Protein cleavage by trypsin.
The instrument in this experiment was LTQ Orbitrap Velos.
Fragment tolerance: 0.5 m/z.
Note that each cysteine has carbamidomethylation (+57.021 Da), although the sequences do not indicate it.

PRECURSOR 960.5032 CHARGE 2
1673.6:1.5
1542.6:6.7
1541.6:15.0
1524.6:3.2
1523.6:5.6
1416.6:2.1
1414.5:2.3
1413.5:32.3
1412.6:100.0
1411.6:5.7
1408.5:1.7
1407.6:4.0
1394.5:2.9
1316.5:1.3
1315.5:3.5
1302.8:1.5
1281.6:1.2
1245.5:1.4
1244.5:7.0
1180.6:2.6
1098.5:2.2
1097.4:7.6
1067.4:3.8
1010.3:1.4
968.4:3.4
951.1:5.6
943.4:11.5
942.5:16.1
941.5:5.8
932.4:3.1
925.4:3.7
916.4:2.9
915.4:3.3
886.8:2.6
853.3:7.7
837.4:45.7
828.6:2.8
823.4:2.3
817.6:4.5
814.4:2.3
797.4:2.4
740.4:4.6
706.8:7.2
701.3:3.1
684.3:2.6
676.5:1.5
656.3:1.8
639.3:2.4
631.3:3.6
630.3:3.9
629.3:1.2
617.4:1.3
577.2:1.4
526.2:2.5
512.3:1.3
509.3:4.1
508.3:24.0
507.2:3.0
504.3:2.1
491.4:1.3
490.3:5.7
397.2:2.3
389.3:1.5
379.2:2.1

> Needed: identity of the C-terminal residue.
Arginine [R].

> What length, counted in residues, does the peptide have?
16 residues.

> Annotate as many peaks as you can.
379.2 → b_3
397.2 → y_3
490.3 → b_4-H2O
491.4 → b_4-H2O iso1
508.3 → b_4
509.3 → b_4 iso1
526.2 → y_4
639.3 → y_5
706.8 → y_12^2+
740.4 → y_6
823.4 → b_7
837.4 → y_14^2+
853.3 → y_7
968.4 → y_8
1067.4 → b_9
1097.4 → y_9
1098.5 → y_9 iso1
1180.6 → b_10
1244.5 → y_10
1245.5 → y_10 iso1
1281.6 → b_11
1315.5 → y_11
1316.5 → y_11 iso1
1412.6 → y_12
1413.5 → y_12 iso1
1541.6 → y_13
1542.6 → y_13 iso1

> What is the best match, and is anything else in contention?
FVK[+4.0251]EPAFEDITLESER[+6.0201] - 99%

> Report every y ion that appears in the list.
y3, y4, y5, y6, y7, y8, y9, y10, y11, y12, y13 and y14.

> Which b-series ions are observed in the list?
b3, b4, b7, b9, b10 and b11.